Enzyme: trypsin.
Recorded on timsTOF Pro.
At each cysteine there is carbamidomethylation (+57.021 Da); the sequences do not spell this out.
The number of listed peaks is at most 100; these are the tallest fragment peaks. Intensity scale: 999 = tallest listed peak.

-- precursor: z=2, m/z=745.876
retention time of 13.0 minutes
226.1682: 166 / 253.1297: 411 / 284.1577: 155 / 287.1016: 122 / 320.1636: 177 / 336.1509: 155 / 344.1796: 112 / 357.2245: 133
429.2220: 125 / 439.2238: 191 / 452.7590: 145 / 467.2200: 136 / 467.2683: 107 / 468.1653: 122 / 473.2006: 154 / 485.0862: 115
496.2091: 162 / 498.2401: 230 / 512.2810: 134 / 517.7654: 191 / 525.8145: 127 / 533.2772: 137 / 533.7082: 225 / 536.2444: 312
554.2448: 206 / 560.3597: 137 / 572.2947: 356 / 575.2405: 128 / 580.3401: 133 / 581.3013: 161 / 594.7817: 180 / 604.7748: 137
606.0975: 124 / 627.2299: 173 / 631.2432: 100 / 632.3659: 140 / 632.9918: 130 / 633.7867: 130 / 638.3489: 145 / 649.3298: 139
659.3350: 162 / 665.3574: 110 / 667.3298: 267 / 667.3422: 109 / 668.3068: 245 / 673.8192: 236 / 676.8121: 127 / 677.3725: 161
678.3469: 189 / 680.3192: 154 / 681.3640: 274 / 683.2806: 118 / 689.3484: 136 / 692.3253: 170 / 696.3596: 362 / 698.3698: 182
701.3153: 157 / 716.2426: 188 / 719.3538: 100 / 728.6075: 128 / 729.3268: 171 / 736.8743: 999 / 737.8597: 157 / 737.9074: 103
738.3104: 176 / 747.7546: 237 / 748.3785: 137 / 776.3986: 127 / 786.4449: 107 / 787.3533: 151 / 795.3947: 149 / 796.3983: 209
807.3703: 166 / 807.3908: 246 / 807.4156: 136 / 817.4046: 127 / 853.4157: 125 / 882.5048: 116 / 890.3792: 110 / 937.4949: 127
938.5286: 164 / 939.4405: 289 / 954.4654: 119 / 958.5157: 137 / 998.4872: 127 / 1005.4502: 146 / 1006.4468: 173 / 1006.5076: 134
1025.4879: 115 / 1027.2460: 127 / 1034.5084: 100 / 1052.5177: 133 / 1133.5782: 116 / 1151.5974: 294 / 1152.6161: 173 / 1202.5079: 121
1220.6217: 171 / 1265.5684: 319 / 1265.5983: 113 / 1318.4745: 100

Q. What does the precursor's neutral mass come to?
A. The calculation (m/z − 1.00728) × 2 returns 1489.737 Da.

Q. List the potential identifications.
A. ESIHSIQGSIVSPH (confidence 99%)

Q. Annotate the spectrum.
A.
y2	253.1297
int. VSP	284.1577
y4	439.2238
b4	467.2200
b10-H2O²⁺	517.7654
b5-H2O	536.2444
b5	554.2448
y11-H2O²⁺	572.2947
y11²⁺	581.3013
b6-H2O	649.3298
b13-H2O²⁺	659.3350
b6	667.3422
y7-H2O	678.3469
y13²⁺	681.3640
y7	696.3596
prec-H2O²⁺	736.8743
b7	795.3947
y8-NH3	807.3908
y9	937.4949
b9	939.4405
y10-H2O	1006.5076
b10-H2O	1034.5084
b10	1052.5177
b11-H2O	1133.5782
b11	1151.5974
b12-H2O	1220.6217

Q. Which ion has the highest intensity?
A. Ion: prec-H2O²⁺. m/z: 736.8743. Corresponds to the whole peptide after loss of water.